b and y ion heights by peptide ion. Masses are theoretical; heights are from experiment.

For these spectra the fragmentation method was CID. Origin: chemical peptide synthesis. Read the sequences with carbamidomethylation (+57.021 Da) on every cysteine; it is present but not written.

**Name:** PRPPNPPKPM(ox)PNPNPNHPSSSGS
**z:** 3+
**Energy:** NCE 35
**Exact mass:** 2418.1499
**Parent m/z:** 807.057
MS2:
250.1034 / 0.001 [y(3)]
254.1611 / 0.087 [b(2)]
281.6584 / 0.002 [b(5)²⁺]
330.1848 / 0.001 [b(6)²⁺]
337.1354 / 0.012 [y(4)]
351.2139 / 0.001 [b(3)]
378.7112 / 0.006 [b(7)²⁺]
386.6646 / 0.001 [y(8)²⁺]
424.1674 / 0.009 [y(5)]
435.1910 / 0.004 [y(9)²⁺]
442.7587 / 0.017 [b(8)²⁺]
448.2667 / 0.003 [b(4)]
491.2851 / 0.009 [b(9)²⁺]
492.2125 / 0.003 [y(10)²⁺]
521.2202 / 0.384 [y(6)]
540.7389 / 0.015 [y(11)²⁺]
562.3096 / 0.172 [b(5)]
564.8028 / 0.052 [b(10)²⁺]
597.7603 / 0.002 [y(12)²⁺]
613.3292 / 0.010 [b(11)²⁺]
646.2867 / 0.039 [y(13)²⁺]
658.2791 / 0.042 [y(7)]
659.3624 / 0.032 [b(6)]
670.3506 / 0.144 [b(12)²⁺]
719.8044 / 0.046 [y(14)²⁺]
756.4152 / 0.018 [b(7)]
768.3308 / 0.096 [y(15)²⁺]
772.3220 / 0.120 [y(8)]
775.8984 / 0.157 [b(14)²⁺]
824.4249 / 0.006 [b(15)²⁺]
869.3748 / 0.164 [y(9)]
881.4463 / 0.188 [b(16)²⁺]
884.5101 / 0.250 [b(8)]
929.4310 / 0.077 [y(18)²⁺]
949.9758 / 1.000 [b(17)²⁺]
981.5629 / 0.004 [b(9)]
983.4177 / 0.012 [y(10)]
986.4525 / 0.012 [y(19)²⁺]
998.5021 / 0.014 [b(18)²⁺]
1034.9789 / 0.013 [y(20)²⁺]
1042.0182 / 0.006 [b(19)²⁺]
1080.4705 / 0.206 [y(11)]
1083.5052 / 0.329 [y(21)²⁺]
1085.5342 / 0.007 [b(20)²⁺]
1128.5983 / 0.038 [b(10)]
1161.5558 / 0.001 [y(22)²⁺]
1194.5134 / 0.006 [y(12)]
1225.6510 / 0.001 [b(11)]
1291.5662 / 0.108 [y(13)]
1339.6940 / 0.009 [b(12)]
1436.7467 / 0.002 [b(13)]
1438.6016 / 0.002 [y(14)]
1535.6543 / 0.017 [y(15)]
1550.7897 / 0.002 [b(14)]
1647.8424 / 0.003 [b(15)]
1663.7493 / 0.001 [y(16)]
1760.8020 / 0.001 [y(17)]
1761.8854 / 0.001 [b(16)]
1857.8549 / 0.002 [y(18)]
1971.8977 / 0.001 [y(19)]
END

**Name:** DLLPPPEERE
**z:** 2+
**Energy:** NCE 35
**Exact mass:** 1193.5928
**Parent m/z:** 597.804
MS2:
229.1183 / 0.051 [b(2)]
304.1616 / 0.001 [y(2)]
330.1534 / 0.008 [y(5)²⁺]
342.2024 / 0.078 [b(3)]
378.6798 / 0.024 [y(6)²⁺]
427.2061 / 1.000 [y(7)²⁺]
433.2041 / 0.004 [y(3)]
439.2551 / 0.009 [b(4)]
483.7482 / 0.098 [y(8)²⁺]
524.2771 / 0.004 [b(9)²⁺]
536.3079 / 0.002 [b(5)]
540.2902 / 0.004 [y(9)²⁺]
562.2467 / 0.002 [y(4)]
633.3607 / 0.001 [b(6)]
659.2995 / 0.015 [y(5)]
756.3522 / 0.029 [y(6)]
762.4033 / 0.001 [b(7)]
853.4050 / 0.298 [y(7)]
891.4458 / 0.001 [b(8)]
966.4891 / 0.005 [y(8)]
1047.5470 / 0.001 [b(9)]
END

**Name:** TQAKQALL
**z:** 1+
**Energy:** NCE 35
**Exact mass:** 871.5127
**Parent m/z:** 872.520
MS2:
301.1506 / 0.050 [b(3)]
429.2456 / 0.047 [b(4)]
444.2816 / 0.011 [y(4)]
557.3042 / 0.232 [b(5)]
572.3766 / 0.074 [y(5)]
628.3413 / 0.268 [b(6)]
643.4138 / 0.140 [y(6)]
741.4254 / 1.000 [b(7)]
771.4723 / 0.003 [y(7)]
END

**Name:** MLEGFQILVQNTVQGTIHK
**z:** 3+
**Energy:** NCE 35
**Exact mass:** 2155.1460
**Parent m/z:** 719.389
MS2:
245.1318 / 0.048 [b(2)]
278.1661 / 0.001 [y(5)²⁺]
284.1717 / 0.002 [y(2)]
342.1954 / 0.004 [y(6)²⁺]
374.1744 / 0.028 [b(3)]
391.7296 / 0.003 [y(7)²⁺]
397.2558 / 0.008 [y(3)]
431.1959 / 0.008 [b(4)]
442.2534 / 0.002 [y(8)²⁺]
498.3035 / 0.005 [y(4)]
499.2749 / 0.009 [y(9)²⁺]
555.3250 / 0.023 [y(5)]
563.3042 / 0.045 [y(10)²⁺]
578.2643 / 0.016 [b(5)]
612.8384 / 0.026 [y(11)²⁺]
669.3804 / 0.053 [y(12)²⁺]
683.3835 / 0.021 [y(6)]
706.3229 / 0.017 [b(6)]
725.9225 / 0.010 [y(13)²⁺]
782.4519 / 0.012 [y(7)]
789.9517 / 0.097 [y(14)²⁺]
819.4069 / 0.014 [b(7)]
863.4860 / 0.088 [y(15)²⁺]
883.4996 / 0.027 [y(8)]
891.9967 / 0.342 [y(16)²⁺]
932.4910 / 0.011 [b(8)]
956.5180 / 1.000 [y(17)²⁺]
997.5425 / 0.010 [y(9)]
1005.5275 / 0.010 [b(18)²⁺]
1013.0600 / 0.204 [y(18)²⁺]
1031.5594 / 0.006 [b(9)]
1125.6011 / 0.012 [y(10)]
1159.6180 / 0.002 [b(10)]
1224.6696 / 0.006 [y(11)]
1273.6609 / 0.002 [b(11)]
1337.7535 / 0.001 [y(12)]
1450.8376 / 0.001 [y(13)]
1473.7770 / 0.002 [b(13)]
END

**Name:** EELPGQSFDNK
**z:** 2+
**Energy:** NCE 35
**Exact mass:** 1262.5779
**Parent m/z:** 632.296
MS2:
259.0925 / 0.100 [b(2)]
261.1557 / 0.045 [y(2)]
372.1765 / 0.113 [b(3)]
376.1827 / 0.033 [y(3)]
398.1852 / 0.001 [y(7)²⁺]
446.7116 / 1.000 [y(8)²⁺]
469.2293 / 0.005 [b(4)]
503.2536 / 0.200 [y(9)²⁺]
523.2511 / 0.054 [y(4)]
526.2507 / 0.007 [b(5)]
567.7749 / 0.002 [y(10)²⁺]
610.2831 / 0.215 [y(5)]
654.3093 / 0.023 [b(6)]
738.3417 / 0.015 [y(6)]
741.3414 / 0.010 [b(7)]
795.3632 / 0.040 [y(7)]
888.4098 / 0.009 [b(8)]
892.4159 / 0.773 [y(8)]
1003.4367 / 0.027 [b(9)]
1005.5000 / 0.076 [y(9)]
1117.4796 / 0.005 [b(10)]
END

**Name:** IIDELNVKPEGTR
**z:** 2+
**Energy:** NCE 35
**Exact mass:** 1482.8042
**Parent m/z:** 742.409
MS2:
227.1754 / 0.015 [b(2)]
276.1666 / 0.004 [y(2)]
333.1881 / 0.125 [y(3)]
342.2024 / 0.052 [b(3)]
344.1928 / 0.005 [y(6)²⁺]
450.7485 / 0.028 [y(8)²⁺]
462.2307 / 0.021 [y(4)]
463.2713 / 0.004 [b(8)²⁺]
471.2449 / 0.141 [b(4)]
507.2906 / 0.096 [y(9)²⁺]
559.2834 / 1.000 [y(5)]
571.8118 / 0.257 [y(10)²⁺]
584.3290 / 0.046 [b(5)]
629.3253 / 0.366 [y(11)²⁺]
655.3535 / 0.002 [b(12)²⁺]
685.8674 / 0.099 [y(12)²⁺]
687.3784 / 0.635 [y(6)]
698.3719 / 0.078 [b(6)]
786.4468 / 0.213 [y(7)]
797.4404 / 0.214 [b(7)]
900.4897 / 0.435 [y(8)]
925.5353 / 0.025 [b(8)]
1013.5738 / 0.143 [y(9)]
1022.5881 / 0.009 [b(9)]
1142.6165 / 0.033 [y(10)]
1151.6306 / 0.055 [b(10)]
1208.6521 / 0.002 [b(11)]
1257.6433 / 0.131 [y(11)]
1309.6998 / 0.007 [b(12)]
1370.7274 / 0.002 [y(12)]
END

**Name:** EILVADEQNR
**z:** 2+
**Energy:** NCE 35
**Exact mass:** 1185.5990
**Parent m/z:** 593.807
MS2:
175.1190 / 0.005 [y(1)]
243.1339 / 0.080 [b(2)]
289.1619 / 0.036 [y(2)]
331.1486 / 0.001 [y(5)²⁺]
356.2180 / 0.127 [b(3)]
366.6672 / 0.002 [y(6)²⁺]
416.2014 / 0.032 [y(7)²⁺]
417.2205 / 0.063 [y(3)]
455.2864 / 0.134 [b(4)]
472.7434 / 0.147 [y(8)²⁺]
526.3235 / 0.074 [b(5)]
529.2855 / 0.012 [y(9)²⁺]
546.2631 / 0.082 [y(4)]
641.3505 / 0.019 [b(6)]
661.2900 / 0.346 [y(5)]
732.3271 / 1.000 [y(6)]
770.3931 / 0.020 [b(7)]
831.3955 / 0.274 [y(7)]
898.4517 / 0.017 [b(8)]
944.4796 / 0.167 [y(8)]
1012.4946 / 0.010 [b(9)]
1057.5636 / 0.001 [y(9)]
END